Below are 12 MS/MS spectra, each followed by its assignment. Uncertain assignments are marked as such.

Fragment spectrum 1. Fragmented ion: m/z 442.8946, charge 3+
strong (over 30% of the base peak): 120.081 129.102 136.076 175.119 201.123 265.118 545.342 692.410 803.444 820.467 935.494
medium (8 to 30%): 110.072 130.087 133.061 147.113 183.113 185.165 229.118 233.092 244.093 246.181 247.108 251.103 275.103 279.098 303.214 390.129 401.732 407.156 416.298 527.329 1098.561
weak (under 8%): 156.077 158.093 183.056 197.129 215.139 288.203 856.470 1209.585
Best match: VEYDQFELKR
Estimated confidence: secure, 99%
Error: +0.3 ppm | Share of listed intensity explained: 74% | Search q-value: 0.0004 | Precursor neutral mass: 1325.662 Da
Peak identities:
immonium F	120.08
immonium Y	136.08
y1-NH3	158.09
y1	175.12
a2	201.12
b2	229.12
internal DQ	244.09
internal YD-CO	251.10
internal YD	279.10
y2	303.21
y6-H2O 2+	401.73
internal YDQ	407.16
y3	416.30
y4-H2O	527.33
y4	545.34
y5	692.41
y6-NH3	803.44
y6	820.47
y7	935.49
y8	1098.56
y9-H2O	1209.59

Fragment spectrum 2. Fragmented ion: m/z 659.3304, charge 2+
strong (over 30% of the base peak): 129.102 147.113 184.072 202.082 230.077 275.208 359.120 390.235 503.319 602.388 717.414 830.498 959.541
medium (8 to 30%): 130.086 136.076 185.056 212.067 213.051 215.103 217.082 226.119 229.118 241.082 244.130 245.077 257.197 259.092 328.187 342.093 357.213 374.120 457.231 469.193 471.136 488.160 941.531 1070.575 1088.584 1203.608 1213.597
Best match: NDEELDVIDKK
Estimated confidence: secure, 99%
Error: +0.2 ppm | Share of listed intensity explained: 90% | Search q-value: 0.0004 | Precursor neutral mass: 1316.646 Da
Peak identities:
y1-H2O	129.10
y1-NH3	130.09
y1	147.11
a2	202.08
b2-H2O	212.07
b2-NH3	213.05
internal DV	215.10
internal DE-CO	217.08
internal LD	229.12
b2	230.08
internal EE-H2O	241.08
internal DK	244.13
internal DE	245.08
y2-H2O	257.20
internal EE	259.09
y2	275.21
internal LDV	328.19
b3-NH3	342.09
internal IDK	357.21
b3	359.12
internal DEE	374.12
y3	390.24
internal ELDV	457.23
b4-NH3	471.14
b4	488.16
y4	503.32
y5	602.39
y6	717.41
y7	830.50
y8-H2O	941.53
y8	959.54
y9-H2O	1070.58
y9	1088.58
y10	1203.61

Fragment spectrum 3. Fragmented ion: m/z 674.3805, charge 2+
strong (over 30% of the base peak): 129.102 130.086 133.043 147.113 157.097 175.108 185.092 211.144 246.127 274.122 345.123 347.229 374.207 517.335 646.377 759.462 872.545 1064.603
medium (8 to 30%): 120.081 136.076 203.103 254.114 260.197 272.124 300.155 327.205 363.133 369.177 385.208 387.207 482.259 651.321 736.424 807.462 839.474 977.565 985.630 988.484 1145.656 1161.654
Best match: TTC(cam)LILEGISIK
Estimated confidence: secure, 99%
Error: -1.1 ppm | Share of listed intensity explained: 67% | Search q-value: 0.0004 | Precursor neutral mass: 1346.746 Da
Peak identities:
y1-H2O	129.10
y1-NH3	130.09
immonium C(cam)	133.04
y1	147.11
a2	175.11
b2-H2O	185.09
b2	203.10
internal C(cam)L-CO	246.13
y2	260.20
internal C(cam)L	274.12
internal LEG	300.16
b3-H2O	345.12
y3	347.23
b3	363.13
internal C(cam)LI	387.21
y5	517.34
y6	646.38
y7	759.46
y8	872.55
y9	985.63
y10	1145.66

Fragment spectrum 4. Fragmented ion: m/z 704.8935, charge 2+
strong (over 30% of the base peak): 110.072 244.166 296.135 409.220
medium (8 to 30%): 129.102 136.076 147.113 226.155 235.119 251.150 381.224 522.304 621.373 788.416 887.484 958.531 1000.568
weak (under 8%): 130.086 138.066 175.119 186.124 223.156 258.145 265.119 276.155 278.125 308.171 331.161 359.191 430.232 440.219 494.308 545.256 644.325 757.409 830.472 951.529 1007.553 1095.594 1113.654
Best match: TGHLIVSSGVVDPK
Estimated confidence: secure, 99%
Error: +0.2 ppm | Share of listed intensity explained: 81% | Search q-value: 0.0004 | Precursor neutral mass: 1407.772 Da
Peak identities:
immonium H	110.07
y1-H2O	129.10
y1-NH3	130.09
y1	147.11
internal HL-CO	223.16
y2-H2O	226.16
y2	244.17
internal HL	251.15
b3-H2O	278.13
b3	296.14
internal GHL	308.17
internal VSSG	331.16
y3	359.19
a4	381.22
b4	409.22
a5	494.31
b5	522.30
b6	621.37
y8	788.42
y9	887.48
b10	951.53
y10	1000.57
y11	1113.65

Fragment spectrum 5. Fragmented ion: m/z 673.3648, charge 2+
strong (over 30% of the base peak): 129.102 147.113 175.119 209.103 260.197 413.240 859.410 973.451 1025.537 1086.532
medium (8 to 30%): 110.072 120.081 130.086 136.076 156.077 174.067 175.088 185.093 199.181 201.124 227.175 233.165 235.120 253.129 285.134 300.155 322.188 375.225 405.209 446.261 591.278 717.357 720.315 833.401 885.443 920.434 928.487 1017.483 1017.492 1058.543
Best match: RLVTGGC(cam)DNLIK
Estimated confidence: favoured, 80%
Other contenders: RIVTGGC(cam)DNLIK - outside chance, 10%
The sequence fits with Ile and with Leu.
Precursor neutral mass: 1344.715 Da
Peak identities, taking the likeliest candidate:
y1-H2O	129.10
y1-NH3	130.09
y1	147.11
y2	260.20
b8	859.41
b9	973.45
a10	1058.54
b10	1086.53

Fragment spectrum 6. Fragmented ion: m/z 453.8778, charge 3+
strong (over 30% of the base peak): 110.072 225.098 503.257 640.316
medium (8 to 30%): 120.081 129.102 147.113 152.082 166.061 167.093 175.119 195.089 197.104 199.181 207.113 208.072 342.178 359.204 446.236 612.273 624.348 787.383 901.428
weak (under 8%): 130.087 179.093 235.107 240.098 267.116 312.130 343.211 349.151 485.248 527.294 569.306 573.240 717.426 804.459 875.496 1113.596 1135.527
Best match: SHSFNFHGSPSR
Estimated confidence: secure, 99%
Error: -0.0 ppm | Share of listed intensity explained: 71% | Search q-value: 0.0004 | Precursor neutral mass: 1358.612 Da
Peak identities:
immonium H	110.07
immonium F	120.08
internal HG-CO	167.09
y1	175.12
internal HG	195.09
a2	197.10
internal SF-CO	207.11
b2	225.10
internal SF	235.11
b3	312.13
y3-NH3	342.18
internal SFN	349.15
y3	359.20
y4	446.24
y5-H2O	485.25
y5	503.26
b5	573.24
y6	640.32
y7	787.38
y8	901.43
y10	1135.53

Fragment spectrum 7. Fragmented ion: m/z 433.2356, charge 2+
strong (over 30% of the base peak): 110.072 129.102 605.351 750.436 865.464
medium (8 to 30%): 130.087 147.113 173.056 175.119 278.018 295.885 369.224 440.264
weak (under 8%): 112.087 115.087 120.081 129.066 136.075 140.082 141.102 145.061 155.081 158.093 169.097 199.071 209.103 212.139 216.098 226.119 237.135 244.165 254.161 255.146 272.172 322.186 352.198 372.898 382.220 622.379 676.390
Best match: DGAPRPPR
Estimated confidence: secure, 99%
Error: +0.1 ppm | Share of listed intensity explained: 63% | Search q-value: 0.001 | Source protein: Plasminogen activator inhibitor 1 RNA-binding protein (LOC118266810, A0A2H1WD76) | Location: 117-124 | Precursor neutral mass: 864.457 Da
Peak identities:
immonium R-NH3	112.09
internal GA	129.07
internal AP-CO	141.10
a2	145.06
y1-NH3	158.09
internal AP	169.10
b2	173.06
y1	175.12
a3	216.10
internal GAP	226.12
y2-H2O	254.16
y2-NH3	255.15
y2	272.17
y3-NH3	352.20
y3	369.22
internal GAPR	382.22
y5-NH3	605.35
y5	622.38
y6-NH3	676.39
y7	750.44
precursor	865.46

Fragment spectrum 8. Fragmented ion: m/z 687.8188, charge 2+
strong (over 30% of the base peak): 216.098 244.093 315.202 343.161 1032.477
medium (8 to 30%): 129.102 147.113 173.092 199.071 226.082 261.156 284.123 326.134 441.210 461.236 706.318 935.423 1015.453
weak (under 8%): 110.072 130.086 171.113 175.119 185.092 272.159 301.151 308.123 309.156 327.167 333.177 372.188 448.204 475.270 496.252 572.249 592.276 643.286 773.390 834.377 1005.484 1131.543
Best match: NEVPTQNMAENK
Estimated confidence: secure, 99%
Error: -1.1 ppm | Share of listed intensity explained: 74% | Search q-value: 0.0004 | Precursor neutral mass: 1373.623 Da
Peak identities:
y1-H2O	129.10
y1-NH3	130.09
y1	147.11
a2	216.10
b2-H2O	226.08
b2	244.09
y2	261.16
internal PTQ-H2O	309.16
b3-NH3	326.13
internal PTQ	327.17
b3	343.16
y3-H2O	372.19
internal PTQN	441.21
y4	461.24
internal PTQNM	572.25
y5	592.28
internal PTQNMA	643.29
y6	706.32
y7	834.38
y8	935.42
y9-NH3	1015.45
y9	1032.48
y10	1131.54

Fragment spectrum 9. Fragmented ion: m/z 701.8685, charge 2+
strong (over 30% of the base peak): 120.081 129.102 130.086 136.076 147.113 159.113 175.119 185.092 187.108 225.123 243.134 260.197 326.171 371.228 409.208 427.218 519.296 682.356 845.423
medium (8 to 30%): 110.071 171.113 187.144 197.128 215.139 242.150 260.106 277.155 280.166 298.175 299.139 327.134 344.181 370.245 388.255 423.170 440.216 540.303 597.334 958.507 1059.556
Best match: (ac)-SITTLYYMQLK
Estimated confidence: secure, 99%
Error: +0.8 ppm | Share of listed intensity explained: 68% | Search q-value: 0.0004 | Precursor neutral mass: 1401.722 Da
Peak identities:
y1-H2O	129.10
y1-NH3	130.09
immonium Y	136.08
y1	147.11
a2	215.14
b2-H2O	225.12
internal QL	242.15
b2	243.13
internal MQ	260.11
y2	260.20
internal LY	277.16
internal YY-CO	299.14
b3-H2O	326.17
internal YY	327.13
b3	344.18
y3-H2O	370.25
y3-NH3	371.23
y3	388.26
internal YMQ	423.17
b4-H2O	427.22
internal LYY	440.22
y4	519.30
b5-H2O	540.30
y5	682.36
y6	845.42
y7	958.51
y8	1059.56

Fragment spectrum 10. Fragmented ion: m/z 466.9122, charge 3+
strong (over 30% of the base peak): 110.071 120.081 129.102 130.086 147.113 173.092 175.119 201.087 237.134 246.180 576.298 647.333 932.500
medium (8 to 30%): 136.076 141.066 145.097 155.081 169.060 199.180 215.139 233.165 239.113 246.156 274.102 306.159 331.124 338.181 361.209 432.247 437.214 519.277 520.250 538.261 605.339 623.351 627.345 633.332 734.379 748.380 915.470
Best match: AEVHTLTAGSADVK
Estimated confidence: secure, 99%
Error: -0.2 ppm | Share of listed intensity explained: 63% | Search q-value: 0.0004 | Precursor neutral mass: 1397.715 Da
Peak identities:
immonium H	110.07
y1-H2O	129.10
y1-NH3	130.09
y1	147.11
a2	173.09
b2	201.09
internal TL	215.14
internal VH	237.13
internal HT	239.11
y2	246.18
internal SAD	274.10
internal GSAD	331.12
internal VHT	338.18
y3	361.21
y4	432.25
b4	437.21
y5	519.28
b5-H2O	520.25
b5	538.26
y6	576.30
b6-H2O	633.33
y7	647.33
b7-H2O	734.38
y8	748.38

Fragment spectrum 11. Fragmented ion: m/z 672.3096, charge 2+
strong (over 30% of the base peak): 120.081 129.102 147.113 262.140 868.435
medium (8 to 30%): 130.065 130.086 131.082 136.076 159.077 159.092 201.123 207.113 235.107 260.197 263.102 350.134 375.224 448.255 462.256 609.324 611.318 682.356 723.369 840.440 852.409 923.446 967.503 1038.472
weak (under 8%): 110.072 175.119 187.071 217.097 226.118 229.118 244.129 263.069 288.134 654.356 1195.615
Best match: ASFDAENFSDLK
Estimated confidence: secure, 99%
Error: +0.4 ppm | Share of listed intensity explained: 64% | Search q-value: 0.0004 | Source protein: DNA-directed RNA polymerase subunit (LOC118269791, A0A2H1X1X9) | Location: 37-48 | Precursor neutral mass: 1342.605 Da
Peak identities:
immonium F	120.08
y1-H2O	129.10
y1-NH3	130.09
a2	131.08
y1	147.11
b2	159.08
internal DA	187.07
internal DL-CO	201.12
internal SF-CO	207.11
internal SF-H2O	217.10
internal DL	229.12
internal SF	235.11
y2	260.20
internal FD	263.10
b3-H2O	288.13
internal SFD	350.13
y3	375.22
y4	462.26
y5	609.32
y6	723.37
y7	852.41
y8	923.45
y9	1038.47

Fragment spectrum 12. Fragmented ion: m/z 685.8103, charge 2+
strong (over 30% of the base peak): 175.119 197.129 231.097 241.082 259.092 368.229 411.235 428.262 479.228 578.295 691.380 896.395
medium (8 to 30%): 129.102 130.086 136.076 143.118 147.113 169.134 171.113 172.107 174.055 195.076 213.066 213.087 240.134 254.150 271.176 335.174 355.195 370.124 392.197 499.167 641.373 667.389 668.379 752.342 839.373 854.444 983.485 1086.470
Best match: EEEEYIVSGGMK
Estimated confidence: secure, 99%
Error: -0.8 ppm | Share of listed intensity explained: 46% | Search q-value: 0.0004 | Precursor neutral mass: 1369.606 Da
Peak identities:
y1-H2O	129.10
y1-NH3	130.09
immonium Y	136.08
y1	147.11
a2	231.10
b2-H2O	241.08
b2	259.09
y3	335.17
b3-H2O	370.12
y4	392.20
y5	479.23
b4-H2O	499.17
y6	578.30
y7	691.38
y8	854.44
y9	983.49

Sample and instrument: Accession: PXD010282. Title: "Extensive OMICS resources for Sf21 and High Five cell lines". Species in the dataset: Spodoptera frugiperda and Trichoplusia ni. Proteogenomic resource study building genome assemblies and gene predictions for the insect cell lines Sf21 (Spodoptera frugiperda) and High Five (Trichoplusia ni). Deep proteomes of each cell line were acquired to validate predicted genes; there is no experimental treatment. Peptides were produced with trypsin as the protease. Fragments with a clear isotope pattern were recalculated as singly charged ions.